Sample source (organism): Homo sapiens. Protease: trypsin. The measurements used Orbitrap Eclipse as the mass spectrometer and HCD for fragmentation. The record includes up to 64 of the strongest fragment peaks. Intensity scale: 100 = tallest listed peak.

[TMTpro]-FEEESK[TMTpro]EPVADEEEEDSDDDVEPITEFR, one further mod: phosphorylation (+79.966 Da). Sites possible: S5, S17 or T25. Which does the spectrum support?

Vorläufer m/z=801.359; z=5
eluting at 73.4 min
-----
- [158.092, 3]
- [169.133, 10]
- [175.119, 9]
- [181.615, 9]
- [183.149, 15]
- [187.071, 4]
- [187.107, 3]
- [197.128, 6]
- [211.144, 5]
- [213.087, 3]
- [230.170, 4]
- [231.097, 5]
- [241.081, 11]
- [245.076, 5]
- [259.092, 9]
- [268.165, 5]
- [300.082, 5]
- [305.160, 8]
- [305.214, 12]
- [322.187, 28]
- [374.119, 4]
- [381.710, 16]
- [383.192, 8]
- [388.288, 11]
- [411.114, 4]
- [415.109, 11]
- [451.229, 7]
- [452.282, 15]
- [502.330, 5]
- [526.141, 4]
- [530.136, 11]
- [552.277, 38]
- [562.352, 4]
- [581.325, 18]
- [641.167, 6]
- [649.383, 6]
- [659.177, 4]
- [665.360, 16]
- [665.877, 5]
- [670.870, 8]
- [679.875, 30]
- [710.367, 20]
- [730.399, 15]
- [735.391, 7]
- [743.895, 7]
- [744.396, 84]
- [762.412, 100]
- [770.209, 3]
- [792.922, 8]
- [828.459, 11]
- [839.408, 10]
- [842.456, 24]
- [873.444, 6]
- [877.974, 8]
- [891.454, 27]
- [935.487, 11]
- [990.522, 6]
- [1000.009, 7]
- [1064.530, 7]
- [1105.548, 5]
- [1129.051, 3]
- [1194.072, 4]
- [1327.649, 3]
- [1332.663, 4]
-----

When tested against y4 at 552.277, y6 at 762.412 and y7 at 891.454, the placement at S17 holds and the placement at T25 does not. The fragment evidence, b6++ at 679.875, b9++ at 842.456 and b11++ at 935.487, agrees with S17 but not with S5. It sits on S17: [TMTpro]-FEEESK[TMTpro]EPVADEEEEDS[Phospho]DDDVEPITEFR.

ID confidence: 0.99
Identified fragments:
| m/z | ion |
|---|---|
| 762.412 | y6 |
| 744.396 | b7++ |
| 552.277 | y4 |
| 679.875 | b6++ |
| 322.187 | y2 |
| 891.454 | y7 |
| 842.456 | b9++ |
| 710.367 | b3 |
| 581.325 | b2 |
| 665.360 | y5 |
| 381.710 | y6++ |
| 183.149 | internal PI-CO |
| 452.282 | b1 |
| 305.214 | cleaved tag |
| 241.081 | internal EE-H2O |
| 935.487 | b11++ |
| 839.408 | b4 |
| 169.133 | internal PV-CO |
| 259.092 | internal EE |
| 175.119 | y1 |
| 383.192 | internal PVAD |
| 877.974 | b10++ |
| 792.922 | b8++ |
| 305.160 | y2-NH3 |
| 670.870 | b6-H2O++ |
| 1064.530 | b13++ |
| 735.391 | b7-H2O++ |
| 451.229 | y3 |
| 1000.009 | b12++ |
| 990.522 | y8 |
| 649.383 | internal ESK[TMTpro] |
| 197.128 | internal PV |
| 873.444 | y7-H2O |
| 231.097 | internal TE |
| 268.165 | internal PVA |
| 245.076 | internal DE |
| 211.144 | internal PI |
| 1105.548 | y9 |
| 562.352 | internal K[TMTpro]E |
| 187.071 | internal AD |
| 374.119 | internal DEE |
| 213.087 | internal TE-H2O |
| 158.092 | y1-NH3 |
| 1129.051 | b14++ |